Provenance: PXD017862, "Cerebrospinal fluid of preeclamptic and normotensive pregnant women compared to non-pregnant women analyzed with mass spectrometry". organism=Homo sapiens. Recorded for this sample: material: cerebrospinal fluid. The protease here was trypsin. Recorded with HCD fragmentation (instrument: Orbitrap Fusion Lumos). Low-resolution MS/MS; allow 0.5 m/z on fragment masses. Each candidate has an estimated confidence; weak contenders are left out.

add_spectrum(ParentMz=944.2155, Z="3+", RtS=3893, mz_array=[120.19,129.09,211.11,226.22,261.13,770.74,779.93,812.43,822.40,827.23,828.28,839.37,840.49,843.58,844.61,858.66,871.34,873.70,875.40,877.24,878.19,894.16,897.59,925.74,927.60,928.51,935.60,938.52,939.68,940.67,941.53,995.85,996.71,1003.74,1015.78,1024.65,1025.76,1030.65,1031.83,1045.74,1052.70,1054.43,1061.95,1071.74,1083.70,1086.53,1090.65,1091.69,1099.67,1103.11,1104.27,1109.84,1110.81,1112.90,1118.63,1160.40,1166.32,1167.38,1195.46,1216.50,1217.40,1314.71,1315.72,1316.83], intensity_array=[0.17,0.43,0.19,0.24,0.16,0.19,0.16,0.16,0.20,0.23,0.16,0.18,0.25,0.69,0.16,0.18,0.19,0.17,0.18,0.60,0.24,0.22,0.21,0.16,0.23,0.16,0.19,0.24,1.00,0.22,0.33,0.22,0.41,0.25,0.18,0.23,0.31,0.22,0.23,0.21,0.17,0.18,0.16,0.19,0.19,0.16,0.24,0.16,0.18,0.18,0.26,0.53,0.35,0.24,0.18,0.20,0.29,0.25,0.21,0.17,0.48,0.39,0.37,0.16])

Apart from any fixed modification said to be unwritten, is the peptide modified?
Negative.

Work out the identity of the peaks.
941.53 = y8; 1314.71 = y11 +PYI; 770.74 = y13^2 +PK; 827.23 = y14^2 +L; 939.68 = y16^2 +PK; 1166.32 = y20^2; 877.24 = y23^3 +PVT; 935.60 = b9-18; 812.43 = a8; 822.40 = b8-18 or y7-18; 840.49 = y7 or b8; 1052.70 = y18^2 or b19^2; 1109.84 = y19^2 or b20^2; 938.52 = parent-18^3; 1315.72 = y11 13C

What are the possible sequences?
  SDPVTLNLLPKLPKPYITINNLNPR (0.99)

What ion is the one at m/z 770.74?
At m/z 770.74: y13^2, corresponding to the last 13 residues (PKPYITINNLNPR), charge 2+.

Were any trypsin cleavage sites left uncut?
1, C-terminal to K11.

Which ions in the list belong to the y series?
y8, y11, y13, y14, y16, y20 and y23.